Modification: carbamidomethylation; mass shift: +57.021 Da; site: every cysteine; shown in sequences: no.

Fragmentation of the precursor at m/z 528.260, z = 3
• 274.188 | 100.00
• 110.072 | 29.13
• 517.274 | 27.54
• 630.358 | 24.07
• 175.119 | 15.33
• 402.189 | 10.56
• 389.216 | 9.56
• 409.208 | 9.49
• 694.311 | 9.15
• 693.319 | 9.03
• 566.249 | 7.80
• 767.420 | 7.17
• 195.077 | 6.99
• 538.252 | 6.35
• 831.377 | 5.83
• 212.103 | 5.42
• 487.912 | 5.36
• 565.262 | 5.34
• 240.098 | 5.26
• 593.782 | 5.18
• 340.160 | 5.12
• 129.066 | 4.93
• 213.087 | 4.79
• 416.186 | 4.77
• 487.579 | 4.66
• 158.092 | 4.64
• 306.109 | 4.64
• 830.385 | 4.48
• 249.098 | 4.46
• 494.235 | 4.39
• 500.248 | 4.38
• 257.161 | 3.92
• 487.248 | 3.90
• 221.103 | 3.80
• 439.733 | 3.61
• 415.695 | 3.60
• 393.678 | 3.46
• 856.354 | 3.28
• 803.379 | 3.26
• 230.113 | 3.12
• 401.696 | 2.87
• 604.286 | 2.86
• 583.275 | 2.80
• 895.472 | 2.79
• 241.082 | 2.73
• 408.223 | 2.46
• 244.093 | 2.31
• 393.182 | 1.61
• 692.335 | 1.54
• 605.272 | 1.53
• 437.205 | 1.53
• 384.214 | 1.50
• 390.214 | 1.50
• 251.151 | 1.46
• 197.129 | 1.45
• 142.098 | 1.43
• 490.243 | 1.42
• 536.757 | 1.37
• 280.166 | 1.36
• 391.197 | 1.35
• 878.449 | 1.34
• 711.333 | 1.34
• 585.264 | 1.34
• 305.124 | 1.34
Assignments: 175.119 is y1, 274.188 is y2, 389.216 is y3, 517.274 is y4, 630.358 is y5, 767.420 is y6, 384.214 is y6++, 895.472 is y7, 158.092 is y1-NH3, 257.161 is y2-NH3, 500.248 is y4-NH3, 878.449 is y7-NH3, 439.733 is y7-NH3++, 244.093 is internal QD, 251.151 is internal HL, 494.235 is internal HLQD, 110.072 is immonium H, 390.214 is y3 isotope
Likeliest peptide: [+42.0106]-QQM[+15.9949]LEQHLQDVR
Assignment confidence: 99%
Runners-up: none
PTMs: acetylation on the N-terminus and oxidation on M3 | Bonds covered: 7 of 11 | Source protein: Signal transducer and activator of transcription 3 (STAT3, P40763) | Location: 141-152 | Protein's organism: Homo sapiens | Precursor neutral mass: 1581.758 Da

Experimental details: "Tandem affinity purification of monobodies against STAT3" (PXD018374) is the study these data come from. Derived from Homo sapiens. The instrument was Q Exactive.